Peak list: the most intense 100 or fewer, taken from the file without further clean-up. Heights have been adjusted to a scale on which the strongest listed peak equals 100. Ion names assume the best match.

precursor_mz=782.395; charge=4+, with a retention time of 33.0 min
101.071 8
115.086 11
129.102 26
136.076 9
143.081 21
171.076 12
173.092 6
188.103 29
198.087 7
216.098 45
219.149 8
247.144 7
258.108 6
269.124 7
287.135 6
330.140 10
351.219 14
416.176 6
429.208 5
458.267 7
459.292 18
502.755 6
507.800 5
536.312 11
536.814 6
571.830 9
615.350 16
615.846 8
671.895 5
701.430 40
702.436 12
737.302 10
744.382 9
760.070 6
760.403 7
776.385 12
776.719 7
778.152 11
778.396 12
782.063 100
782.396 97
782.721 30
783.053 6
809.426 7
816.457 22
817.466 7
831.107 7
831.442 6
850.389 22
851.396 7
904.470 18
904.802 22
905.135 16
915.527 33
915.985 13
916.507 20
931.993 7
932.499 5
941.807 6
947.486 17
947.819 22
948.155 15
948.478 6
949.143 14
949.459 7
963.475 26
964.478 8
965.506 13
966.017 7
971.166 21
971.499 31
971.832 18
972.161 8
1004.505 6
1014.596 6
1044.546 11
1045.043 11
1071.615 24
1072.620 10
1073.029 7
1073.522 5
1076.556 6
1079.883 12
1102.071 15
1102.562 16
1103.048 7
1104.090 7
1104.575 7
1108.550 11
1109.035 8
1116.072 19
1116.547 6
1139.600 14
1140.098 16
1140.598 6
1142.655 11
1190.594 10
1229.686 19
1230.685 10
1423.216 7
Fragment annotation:
* 701.430 = y6
* 351.219 = y6 2+
* 816.457 = y7
* 915.527 = y8
* 458.267 = y8 2+
* 1014.596 = y9
* 507.800 = y9 2+
* 1071.615 = y10
* 536.312 = y10 2+
* 1142.655 = y11
* 571.830 = y11 2+
* 1229.686 = y12
* 615.350 = y12 2+
* 671.895 = y13 2+
* 931.993 = y17 2+
* 1104.090 = y20 2+
* 1139.600 = y21 2+
* 760.070 = y21 3+
* 831.107 = y23 3+
* 904.470 = y25 3+
* 947.486 = y26 3+
* 971.166 = y27 3+
* 216.098 = b2
* 287.135 = b3
* 416.176 = b4
* 1044.546 = y19-H2O 2+
* 198.087 = b2-H2O
* 269.124 = b3-H2O
* 188.103 = a2
* 782.396 = prec 4+
* 173.092 = int(TA)
* 258.108 = int(AEG)
* 136.076 = Y immonium
* 536.814 = y10 2+ isotope
* 702.436 = y6 isotope
* 760.403 = y21 3+ isotope
* 817.466 = y7 isotope
* 831.442 = y23 3+ isotope
* 904.802 = y25 3+ isotope
* 905.135 = y25 3+ 2nd isotope
* 932.499 = y17 2+ isotope
* 947.819 = y26 3+ isotope
* 948.155 = y26 3+ 2nd isotope
* 971.499 = y27 3+ isotope
* 971.832 = y27 3+ 2nd isotope
* 972.161 = y27 3+ 3rd isotope
* 1045.043 = y19-H2O 2+ isotope
* 1072.620 = y10 isotope
* 1140.098 = y21 2+ isotope
* 1140.598 = y21 2+ 2nd isotope
* 1230.685 = y12 isotope
Plausible peptides:
1. NTAEGYNVATDKYEDLLSAGVVDPTKVTR | 0.99
Modified residues: none | Molecular formula: C135H216N36O49 | Monoisotopic mass: 3125.5517 Da | Intensity explained: 55% | Bonds covered: 15 of 28 | Species: Akkermansia muciniphila | Measured neutral mass: 3125.551 Da | Order not shown by the fragments: N1-T2, G5-Y6, N7-V8, T10-K12, Y13-L16, P24-R29

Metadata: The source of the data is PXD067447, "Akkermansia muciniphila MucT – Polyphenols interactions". Sample organism: Akkermansia muciniphila ATCC BAA-835. Sample details: strain: MucT (ATCC BAA-835); material: cells; medium: basal medium; treatment: vehicle control; time: 21 h. Protease used: trypsin. MS2 spectra: HCD, acquired on Orbitrap Exploris 480.